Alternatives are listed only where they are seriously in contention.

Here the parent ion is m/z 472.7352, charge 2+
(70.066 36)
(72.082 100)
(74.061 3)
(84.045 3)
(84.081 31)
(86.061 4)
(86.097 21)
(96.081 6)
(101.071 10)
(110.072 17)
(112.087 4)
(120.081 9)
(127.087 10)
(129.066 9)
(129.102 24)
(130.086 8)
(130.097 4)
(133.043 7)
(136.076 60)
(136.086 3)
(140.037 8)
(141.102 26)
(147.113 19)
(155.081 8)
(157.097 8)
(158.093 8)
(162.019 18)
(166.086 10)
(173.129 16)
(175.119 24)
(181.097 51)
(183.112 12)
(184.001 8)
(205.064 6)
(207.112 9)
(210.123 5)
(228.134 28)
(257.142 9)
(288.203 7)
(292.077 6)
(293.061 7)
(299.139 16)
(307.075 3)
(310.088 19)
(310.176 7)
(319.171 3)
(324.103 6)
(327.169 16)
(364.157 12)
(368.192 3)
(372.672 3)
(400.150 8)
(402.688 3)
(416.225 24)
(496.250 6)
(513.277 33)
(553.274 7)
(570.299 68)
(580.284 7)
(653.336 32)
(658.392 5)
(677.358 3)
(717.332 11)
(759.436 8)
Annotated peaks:
mz,ion
175.119,y1 +R
319.171,y3 +GS
416.225,y4 +P
513.277,y5 +P
257.142,y5++
570.299,y6 +G
717.332,y7 +M[+15.9949]
129.066,b2 +AG
228.134,b3 +V
158.093,y1-NH3
496.250,y5-NH3
553.274,y6-NH3
653.336,y7-CH4SO
210.123,b3-H2O
368.192,b5-CH4SO
101.071,a2
70.066,immonium P
72.082,immonium V
112.087,immonium R-NH3
Putative IDs:
* AGVM[+15.9949]GPPGSR (prob. 99%)
Molecular formula: C38H65N13O13S | Calculated mass: 943.4546 Da | Mass error: +1.4 ppm | Bonds covered: 7 of 9 | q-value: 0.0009 | Source protein: Collagen alpha-2(I) chain (COL1A2, P08123) | Location: 414-423 | Protein's organism: Homo sapiens | Observed mass: 943.456 Da

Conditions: Species: Homo sapiens. Protease for the digest: trypsin. What were the spectra measured on? LTQ Orbitrap Velos.